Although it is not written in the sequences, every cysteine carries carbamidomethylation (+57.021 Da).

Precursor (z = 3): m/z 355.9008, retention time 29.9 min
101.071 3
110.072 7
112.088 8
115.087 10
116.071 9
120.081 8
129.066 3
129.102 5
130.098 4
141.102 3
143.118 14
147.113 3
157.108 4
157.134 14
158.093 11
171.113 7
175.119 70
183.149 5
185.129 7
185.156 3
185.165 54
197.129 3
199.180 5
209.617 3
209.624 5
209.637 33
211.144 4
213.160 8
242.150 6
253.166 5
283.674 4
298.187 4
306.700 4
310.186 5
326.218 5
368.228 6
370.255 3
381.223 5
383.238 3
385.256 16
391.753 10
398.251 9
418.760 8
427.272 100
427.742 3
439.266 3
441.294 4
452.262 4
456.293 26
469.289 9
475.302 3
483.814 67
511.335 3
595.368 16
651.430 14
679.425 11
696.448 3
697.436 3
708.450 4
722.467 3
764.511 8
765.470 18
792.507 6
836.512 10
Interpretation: VLAGLRAPLR (prob. 99%)
PTMs: none | Monoisotopic mass: 1064.6818 Da | Error: -1.2 ppm | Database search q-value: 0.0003 | Precursor neutral mass: 1064.681 Da | Order not shown by the fragments: G4-L5, P8-L9
Marked peaks: {"427.272": "y8(2+)", "175.119": "y1", "483.814": "y9(2+)", "185.165": "a2", "456.293": "y4", "765.470": "y7-NH3", "385.256": "y3", "595.368": "y5-NH3", "143.118": "GL-CO internal", "157.134": "LA-CO internal", "158.093": "y1-NH3", "836.512": "y8-NH3", "391.753": "y7(2+)", "398.251": "AGLR internal", "418.760": "y8-NH3(2+)", "112.088": "imm R-NH3", "213.160": "b2", "171.113": "GL internal", "185.129": "LA internal", "242.150": "LAG internal", "368.228": "y3-NH3", "183.149": "PL-CO internal", "211.144": "PL internal", "708.450": "y6-NH3", "298.187": "y5-NH3(2+)", "157.108": "y1-H2O", "306.700": "y5(2+)", "101.071": "AG-CO internal", "439.266": "y4-NH3", "129.066": "AG internal", "383.238": "y7-NH3(2+)", "475.302": "y9-NH3(2+)"}

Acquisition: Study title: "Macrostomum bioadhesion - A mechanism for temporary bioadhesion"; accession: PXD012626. Sample source (organism): Macrostomum lignano. Recorded for this sample: strain: DV1. Proteins were cut into peptides with trypsin. Note that the data were acquired on Q Exactive with HCD fragmentation.